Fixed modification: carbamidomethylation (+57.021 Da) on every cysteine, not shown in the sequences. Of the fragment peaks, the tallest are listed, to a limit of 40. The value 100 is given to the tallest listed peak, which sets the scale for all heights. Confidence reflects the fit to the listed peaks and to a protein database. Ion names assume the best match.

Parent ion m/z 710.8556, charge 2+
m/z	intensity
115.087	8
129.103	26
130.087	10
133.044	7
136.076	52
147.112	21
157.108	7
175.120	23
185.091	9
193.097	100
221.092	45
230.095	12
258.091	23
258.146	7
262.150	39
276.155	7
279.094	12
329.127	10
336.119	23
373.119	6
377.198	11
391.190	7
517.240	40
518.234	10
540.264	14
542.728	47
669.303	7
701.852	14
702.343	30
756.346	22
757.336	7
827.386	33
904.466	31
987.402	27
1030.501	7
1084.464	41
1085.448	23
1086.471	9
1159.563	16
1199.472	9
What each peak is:
mz,ion
175.120,y1 +R
262.150,y2 +S
391.190,y3 +E
904.466,y8
517.240,b5
1030.501,b10
1159.563,b11 +E
157.108,y1-H2O
701.852,prec-H2O^2
702.343,prec-NH3^2
Peptide: RTGSDGLTLEESR [0.90]
Modifications: none
Calculated monoisotopic mass: 1419.6954 Da
Mass error: +0.9 ppm
Intensity explained: 25%
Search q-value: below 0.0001
Residues the ladder does not order: R1-D5, G6-E10

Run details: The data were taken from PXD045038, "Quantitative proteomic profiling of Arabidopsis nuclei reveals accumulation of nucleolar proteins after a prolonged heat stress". Species of origin: Arabidopsis thaliana. The study asks how heat stress changes the nuclear proteome of Arabidopsis seedlings. Nuclei were isolated from 15-day-old Col-0 seedlings at 22 °C, after 37 °C for 4 h or 24 h, and after 24 h recovery at 22 °C, with three biological replicates each, and analysed by label-free quantification. Experimental condition: strain: Col-0; material: seedling nuclei; time: 15-day-old seedlings; medium: MS medium with 1% sucrose; extract: nuclear protein extract. Protease: trypsin. Measurements were performed with Q Exactive Plus as the instrument.